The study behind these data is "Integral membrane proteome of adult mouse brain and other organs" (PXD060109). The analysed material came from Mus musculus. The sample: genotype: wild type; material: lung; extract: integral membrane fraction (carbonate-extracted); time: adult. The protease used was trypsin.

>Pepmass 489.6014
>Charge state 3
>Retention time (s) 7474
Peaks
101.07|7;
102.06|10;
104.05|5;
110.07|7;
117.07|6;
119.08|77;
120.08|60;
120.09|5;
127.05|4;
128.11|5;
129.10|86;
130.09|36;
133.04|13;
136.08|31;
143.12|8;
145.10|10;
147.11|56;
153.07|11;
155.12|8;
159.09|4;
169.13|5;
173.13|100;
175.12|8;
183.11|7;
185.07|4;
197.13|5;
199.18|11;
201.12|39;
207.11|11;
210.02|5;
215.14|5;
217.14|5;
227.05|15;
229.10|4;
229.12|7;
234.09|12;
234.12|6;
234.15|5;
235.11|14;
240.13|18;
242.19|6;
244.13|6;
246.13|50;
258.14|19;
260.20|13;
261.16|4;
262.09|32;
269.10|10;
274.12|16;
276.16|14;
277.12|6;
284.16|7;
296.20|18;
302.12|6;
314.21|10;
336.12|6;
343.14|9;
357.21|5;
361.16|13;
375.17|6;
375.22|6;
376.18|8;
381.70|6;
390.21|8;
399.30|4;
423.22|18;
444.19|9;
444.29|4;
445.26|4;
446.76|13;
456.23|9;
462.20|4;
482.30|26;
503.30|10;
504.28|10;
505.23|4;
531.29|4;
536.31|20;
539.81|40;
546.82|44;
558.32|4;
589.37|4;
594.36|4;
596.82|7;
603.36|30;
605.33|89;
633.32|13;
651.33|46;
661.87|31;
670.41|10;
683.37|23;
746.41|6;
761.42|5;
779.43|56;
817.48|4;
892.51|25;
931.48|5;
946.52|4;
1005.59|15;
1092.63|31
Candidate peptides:
  TC[Carbamidomethyl]LSLIKDLFEK [99%]
Mods: carbamidomethylation on C2
Formula: C66H111N15O20S
Calculated monoisotopic mass: 1465.7851 Da
Precursor error: -1.8 ppm
Matched intensity: 48%
Bond coverage: 11 of 11
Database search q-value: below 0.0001
Ions assigned: y1+ at 147.11; y2+ at 276.16; y3+ at 423.22; y4+ at 536.31; y5+ at 651.33; y6+ at 779.43; y6++ at 390.21; y7+ at 892.51; y7++ at 446.76; y8+ at 1005.59; y8++ at 503.30; y9+ at 1092.63; y9++ at 546.82; y10++ at 603.36; y11++ at 683.37; b2+ at 262.09; b3+ at 375.17; b4+ at 462.20; b8+ at 931.48; y1-H2O+ at 129.10; y1-NH3+ at 130.09; y2-H2O+ at 258.14; y5-H2O+ at 633.32; y6-H2O+ at 761.42; y6-NH3++ at 381.70; y10-H2O++ at 594.36; b4-H2O+ at 444.19; a2+ at 234.09; LSL-H2O internal at 296.20; LSL internal at 314.21; C[Carbamidomethyl]LS-H2O internal at 343.14; IKD internal at 357.21; C[Carbamidomethyl]LS internal at 361.16; KDLF internal at 504.28; DLFE internal at 505.23; imm. E at 102.06; imm. F at 120.08; imm. C(cam) at 133.04